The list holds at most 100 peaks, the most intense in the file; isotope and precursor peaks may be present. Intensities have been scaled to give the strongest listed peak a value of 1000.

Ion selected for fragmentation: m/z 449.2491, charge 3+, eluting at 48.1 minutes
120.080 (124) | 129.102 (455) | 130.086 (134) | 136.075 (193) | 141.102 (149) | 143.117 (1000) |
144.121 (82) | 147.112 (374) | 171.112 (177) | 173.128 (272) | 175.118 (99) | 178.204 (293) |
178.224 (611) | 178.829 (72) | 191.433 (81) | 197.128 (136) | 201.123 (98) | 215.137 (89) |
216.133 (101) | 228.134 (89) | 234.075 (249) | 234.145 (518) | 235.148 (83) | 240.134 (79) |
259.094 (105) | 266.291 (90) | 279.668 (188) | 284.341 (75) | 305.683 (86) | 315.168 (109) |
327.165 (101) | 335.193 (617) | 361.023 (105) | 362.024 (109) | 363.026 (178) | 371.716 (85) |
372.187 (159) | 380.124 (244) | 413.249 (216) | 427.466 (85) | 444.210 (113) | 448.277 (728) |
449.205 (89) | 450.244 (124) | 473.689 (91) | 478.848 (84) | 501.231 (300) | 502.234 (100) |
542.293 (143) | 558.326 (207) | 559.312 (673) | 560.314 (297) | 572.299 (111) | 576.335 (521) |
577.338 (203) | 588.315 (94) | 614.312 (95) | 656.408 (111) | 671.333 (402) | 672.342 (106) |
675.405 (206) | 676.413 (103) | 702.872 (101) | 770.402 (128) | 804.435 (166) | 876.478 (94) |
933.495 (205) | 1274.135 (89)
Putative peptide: GIK[+114.0429]EEVQLTSK (confident)
Modified residues: a diglycine remnant of ubiquitin on K3
Chemical formula: C57H100N16O21
Precursor error: +0.4 ppm
Matched intensity: 62%
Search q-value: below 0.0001
Source protein: Stalled ribosome sensor GCN1 (GCN1, Q92616)
Protein's organism: Homo sapiens
Residues whose order the peaks leave open: G1-I2, Q7-L8
Fragment matches: y1-H2O (129.102), y1-NH3 (130.086), a2 (143.117), a2 isotope (144.121), y1 (147.112), b2 (171.112), LT-H2O internal (197.128), LT internal (215.137), y2-H2O (216.133), VQ internal (228.134), y2 (234.145), y2 isotope (235.148), EE internal (259.094), y5-H2O 2+ (279.668), b5-H2O 2+ (327.165), y3 (335.193), K[+114.0429]E internal (372.187), b3 (413.249), K[+114.0429]EE internal (501.231), K[+114.0429]EE internal isotope (502.234), b4 (542.293), y5-H2O (558.326), y5-NH3 (559.312), y5-NH3 isotope (560.314), y5 (576.335), y5 isotope (577.338), y9 2+ (588.315), IK[+114.0429]EE internal (614.312), b5 (671.333), b5 isotope (672.342), y6 (675.405), y6 isotope (676.413), b6 (770.402), y7 (804.435), y8 (933.495)

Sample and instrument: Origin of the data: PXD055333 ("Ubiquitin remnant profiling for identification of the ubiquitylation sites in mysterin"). Organism(s): Homo sapiens. The sample: strain: HEK293T; material: cells; genotype: mysterin RING finger mutant (H4014N) overexpression; extract: K-ε-GG ubiquitin remnant peptide enrichment. Proteolysis: trypsin. MS instrument: Orbitrap Fusion Lumos | fragmentation: HCD.